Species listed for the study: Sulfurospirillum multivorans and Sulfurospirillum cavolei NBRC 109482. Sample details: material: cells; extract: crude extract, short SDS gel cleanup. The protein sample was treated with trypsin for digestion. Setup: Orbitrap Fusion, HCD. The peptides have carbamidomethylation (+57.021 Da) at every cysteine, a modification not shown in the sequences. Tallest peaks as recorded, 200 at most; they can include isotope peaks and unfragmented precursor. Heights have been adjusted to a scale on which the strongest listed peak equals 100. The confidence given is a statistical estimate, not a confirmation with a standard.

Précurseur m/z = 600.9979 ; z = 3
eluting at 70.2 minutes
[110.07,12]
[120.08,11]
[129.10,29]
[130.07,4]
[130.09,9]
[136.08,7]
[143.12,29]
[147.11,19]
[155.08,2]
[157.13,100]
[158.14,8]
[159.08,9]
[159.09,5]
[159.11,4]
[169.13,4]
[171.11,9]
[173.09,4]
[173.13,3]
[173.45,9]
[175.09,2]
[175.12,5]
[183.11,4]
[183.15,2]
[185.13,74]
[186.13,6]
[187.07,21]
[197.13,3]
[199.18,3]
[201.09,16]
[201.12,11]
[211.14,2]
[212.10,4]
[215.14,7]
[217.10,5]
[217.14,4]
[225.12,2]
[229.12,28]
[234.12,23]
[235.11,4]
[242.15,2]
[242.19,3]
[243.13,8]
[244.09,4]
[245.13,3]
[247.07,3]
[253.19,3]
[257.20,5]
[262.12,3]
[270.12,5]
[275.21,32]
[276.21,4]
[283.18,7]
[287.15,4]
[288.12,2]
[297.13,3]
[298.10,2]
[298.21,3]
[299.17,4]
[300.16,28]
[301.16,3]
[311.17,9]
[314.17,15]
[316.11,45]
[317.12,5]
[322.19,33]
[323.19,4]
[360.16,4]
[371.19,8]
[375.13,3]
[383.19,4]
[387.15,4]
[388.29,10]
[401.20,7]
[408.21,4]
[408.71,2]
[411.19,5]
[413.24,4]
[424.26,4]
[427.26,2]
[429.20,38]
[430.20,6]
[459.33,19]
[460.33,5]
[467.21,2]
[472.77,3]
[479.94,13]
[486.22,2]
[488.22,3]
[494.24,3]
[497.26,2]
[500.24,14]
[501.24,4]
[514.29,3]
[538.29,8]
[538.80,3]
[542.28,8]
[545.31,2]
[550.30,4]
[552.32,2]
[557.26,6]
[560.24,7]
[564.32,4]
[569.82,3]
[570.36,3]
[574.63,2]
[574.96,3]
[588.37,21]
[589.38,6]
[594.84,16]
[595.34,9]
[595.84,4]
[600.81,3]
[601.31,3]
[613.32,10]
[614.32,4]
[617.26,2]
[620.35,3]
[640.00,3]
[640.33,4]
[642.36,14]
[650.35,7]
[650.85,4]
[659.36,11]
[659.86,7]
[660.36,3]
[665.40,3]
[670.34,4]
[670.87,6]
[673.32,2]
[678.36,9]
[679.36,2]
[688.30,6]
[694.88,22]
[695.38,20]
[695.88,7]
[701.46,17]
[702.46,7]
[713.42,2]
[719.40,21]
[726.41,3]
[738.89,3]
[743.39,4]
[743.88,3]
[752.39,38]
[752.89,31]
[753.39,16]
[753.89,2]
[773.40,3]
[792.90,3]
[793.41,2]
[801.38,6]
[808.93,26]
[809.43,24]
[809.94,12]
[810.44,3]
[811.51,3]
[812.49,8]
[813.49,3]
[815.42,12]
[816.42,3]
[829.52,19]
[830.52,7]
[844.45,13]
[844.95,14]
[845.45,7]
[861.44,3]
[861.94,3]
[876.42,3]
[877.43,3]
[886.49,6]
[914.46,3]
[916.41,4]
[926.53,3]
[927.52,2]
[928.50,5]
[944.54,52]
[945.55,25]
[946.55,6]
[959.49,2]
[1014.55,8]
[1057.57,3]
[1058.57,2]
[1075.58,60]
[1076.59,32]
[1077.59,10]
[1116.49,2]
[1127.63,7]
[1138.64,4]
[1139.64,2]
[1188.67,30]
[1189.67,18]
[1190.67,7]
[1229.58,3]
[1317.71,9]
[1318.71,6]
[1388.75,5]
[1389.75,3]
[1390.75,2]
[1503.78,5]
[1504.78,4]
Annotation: y_1 +K at 147.11, y_2 +K at 275.21, y_3 +I at 388.29, y_4 +A at 459.33, y_5 +E at 588.37, y_6 +L at 701.46, y_7 +Q at 829.52, y_8 +D at 944.54, y_8^2 at 472.77, y_9 +M at 1075.58, y_9^2 at 538.29, y_10 +L at 1188.67, y_10^2 at 594.84, y_11 +E at 1317.71, y_11^2 at 659.36, y_12 +A at 1388.75, y_12^2 at 694.88, y_13 +D at 1503.78, y_13^2 at 752.39, y_14^2 +I at 808.93, y_15^2 +A at 844.45, b_2 +LA at 185.13, b_3 +I at 298.21, b_4 +D at 413.24, b_6 +AE at 613.32, b_7 +L at 726.41, y_1-H2O at 129.10, y_1-NH3 at 130.09, y_2-H2O at 257.20, y_5-H2O at 570.36, y_7-H2O at 811.51, y_7-NH3 at 812.49, y_8-H2O at 926.53, y_8-NH3 at 927.52, y_9-H2O at 1057.57, y_11-H2O^2 at 650.35, y_13-H2O^2 at 743.39, a_2 at 157.13, int(DA-CO) at 159.08, int(AE-CO) at 173.09, int(DA) at 187.07, int(AE) at 201.09, int(ID-CO) at 201.12, int(EL-CO) at 215.14, int(LM-CO) at 217.14, int(EL-H2O) at 225.12, int(ID) at 229.12, int(QL) at 242.15, int(IK) at 242.19, int(EL) at 243.13, int(DQ) at 244.09, int(LM) at 245.13, int(MD) at 247.07, int(DAE-H2O) at 298.10, int(AID) at 300.16, int(AEL) at 314.17, int(DAE) at 316.11, int(LMD) at 360.16, int(QLE) at 371.19, int(MDQ) at 375.13, int(LEAI) at 427.26, int(IDAE) at 429.20, int(DQLE) at 486.22, int(LMDQ) at 488.22, a_2+i at 158.14, b_2+i at 186.13, y_2+i at 276.21, int(AID)+i at 301.16, int(DAE)+i at 317.12, int(IDAE)+i at 430.20, y_4+i at 460.33, y_9^2+i at 538.80, y_5+i at 589.38, y_10^2+i at 595.34, y_10^2+2i at 595.84, b_6+i at 614.32, y_11-H2O^2+i at 650.85, y_11^2+i at 659.86, y_11^2+2i at 660.36, y_12^2+i at 695.38, y_12^2+2i at 695.88, y_6+i at 702.46, y_13-H2O^2+i at 743.88, y_13^2+i at 752.89, y_13^2+2i at 753.39, y_13^2+3i at 753.89, y_14^2+i at 809.43, y_14^2+2i at 809.94, y_14^2+3i at 810.44, y_7-NH3+i at 813.49, y_7+i at 830.52, y_15^2+i at 844.95, y_15^2+2i at 845.45, y_8+i at 945.55, y_8+2i at 946.55, y_9+i at 1076.59, y_9+2i at 1077.59, y_10+i at 1189.67, y_10+2i at 1190.67, y_11+i at 1318.71, y_12+i at 1389.75, y_12+2i at 1390.75, y_13+i at 1504.78
Proposed sequence: LAIDAELMDQLEAIKK
Conf.: confident, 99%
Modified residues: none
Formula: C79H137N19O26S
Theoretical neutral mass: 1799.9703 Da
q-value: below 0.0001
Measured neutral mass: 1799.972 Da